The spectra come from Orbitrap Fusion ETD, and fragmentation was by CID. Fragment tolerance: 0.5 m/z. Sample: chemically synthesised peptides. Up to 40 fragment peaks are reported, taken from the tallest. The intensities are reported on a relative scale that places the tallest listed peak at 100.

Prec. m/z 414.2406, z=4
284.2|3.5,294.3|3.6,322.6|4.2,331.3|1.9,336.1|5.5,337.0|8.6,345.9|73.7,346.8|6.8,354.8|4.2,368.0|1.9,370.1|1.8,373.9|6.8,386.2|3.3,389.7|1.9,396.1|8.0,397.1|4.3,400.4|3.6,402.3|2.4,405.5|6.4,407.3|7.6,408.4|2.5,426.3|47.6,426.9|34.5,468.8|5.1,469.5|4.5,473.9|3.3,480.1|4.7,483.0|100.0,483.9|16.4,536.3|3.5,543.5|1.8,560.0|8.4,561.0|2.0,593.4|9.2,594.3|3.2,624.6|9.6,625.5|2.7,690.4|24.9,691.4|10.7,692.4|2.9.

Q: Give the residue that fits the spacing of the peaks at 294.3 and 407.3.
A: The gap equals 113.0 and corresponds to leucine or isoleucine (L/I), which has a residue mass of 113.1.

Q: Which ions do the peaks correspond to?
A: b8 2+ = 483.0, y6 2+ = 345.9, b7 2+ = 426.3, y6 = 690.4, y6 M+1 = 691.4, b11 2+ = 624.6, y5 = 593.4, b10 2+ = 560.0, y3 = 407.3, y2 = 294.3, y4 = 536.3, y5 M+1 = 594.3, y3 M+1 = 408.4, y7 2+ = 402.3

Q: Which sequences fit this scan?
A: HLKDFPILPGEIFK (prob. 99%)

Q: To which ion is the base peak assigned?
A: The ion observed at m/z 483.0 is b8 2+. It represents the first 8 residues (HLKDFPIL), charge 2+.

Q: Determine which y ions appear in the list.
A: y2, y3, y4, y5, y6 and y7.

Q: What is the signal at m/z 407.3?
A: m/z 407.3 is due to y3, that is, the last 3 residues (IFK), charge 1+.